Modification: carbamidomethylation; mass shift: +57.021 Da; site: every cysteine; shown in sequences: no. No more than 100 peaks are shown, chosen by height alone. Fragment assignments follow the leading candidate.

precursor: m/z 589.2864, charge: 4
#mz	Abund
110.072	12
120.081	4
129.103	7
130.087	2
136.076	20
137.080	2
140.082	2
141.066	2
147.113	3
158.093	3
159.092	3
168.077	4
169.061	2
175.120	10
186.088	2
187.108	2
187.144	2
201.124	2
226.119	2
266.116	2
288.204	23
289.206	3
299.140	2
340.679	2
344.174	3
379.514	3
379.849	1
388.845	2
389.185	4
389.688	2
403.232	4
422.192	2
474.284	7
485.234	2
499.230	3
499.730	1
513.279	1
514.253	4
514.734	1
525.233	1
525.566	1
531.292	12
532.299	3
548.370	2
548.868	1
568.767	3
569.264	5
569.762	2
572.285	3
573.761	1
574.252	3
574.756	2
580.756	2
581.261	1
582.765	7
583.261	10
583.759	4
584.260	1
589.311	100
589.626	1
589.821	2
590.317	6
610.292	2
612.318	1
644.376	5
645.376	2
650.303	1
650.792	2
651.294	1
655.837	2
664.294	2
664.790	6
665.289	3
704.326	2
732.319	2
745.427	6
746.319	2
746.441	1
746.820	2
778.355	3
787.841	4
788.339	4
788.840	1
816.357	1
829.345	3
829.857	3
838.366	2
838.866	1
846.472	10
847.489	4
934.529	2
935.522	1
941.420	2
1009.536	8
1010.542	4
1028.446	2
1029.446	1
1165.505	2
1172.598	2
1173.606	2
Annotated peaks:
175.120 → y1
288.204 → y2
403.232 → y3
531.292 → y4
644.376 → y5
745.427 → y6
846.472 → y7
1009.536 → y8
1172.598 → y9
186.088 → b2
340.679 → b7++
513.279 → y4-H2O
168.077 → b2-H2O
169.061 → b2-NH3
266.116 → b3-NH3
778.355 → b8-NH3
389.185 → b8-H2O++
941.420 → b9-NH3
1028.446 → b10-NH3
1165.505 → b11-NH3
582.765 → b11-H2O++
583.261 → b11-NH3++
664.294 → b12-H2O++
664.790 → b12-NH3++
746.319 → b13-NH3++
158.093 → a2
110.072 → H immonium
136.076 → Y immonium
137.080 → Y immonium iso1
289.206 → y2 iso1
389.688 → b8-H2O++ iso1
532.299 → y4 iso1
583.759 → b11-NH3++ iso1
584.260 → b11-NH3++ iso2
645.376 → y5 iso1
665.289 → b12-NH3++ iso1
746.820 → b13-NH3++ iso1
1010.542 → y8 iso1
1029.446 → b10-NH3 iso1
1173.606 → y9 iso1
Top hit: QGPGPSRDYSHYYTTIQDLR
ID confidence: 0.99
Competing matches: none in contention
Elemental formula: C103H152N30O34 | Calculated mass: 2353.1087 Da | Intensity explained: 45% | Bonds covered: 11 of 19 | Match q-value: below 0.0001 | Protein: Keratin, type I cytoskeletal 19 (KRT19, P08727) | Observed mass: 2353.116 Da

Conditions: Sample source (organism): Homo sapiens. Sample details: material: integrin adhesion complexes from keratinocytes; time: 72 h culture; extract: DTBP-crosslinked integrin adhesion complex isolation, in-gel trypsin digestion. Enzyme: trypsin. Acquisition was done on Q Exactive HF.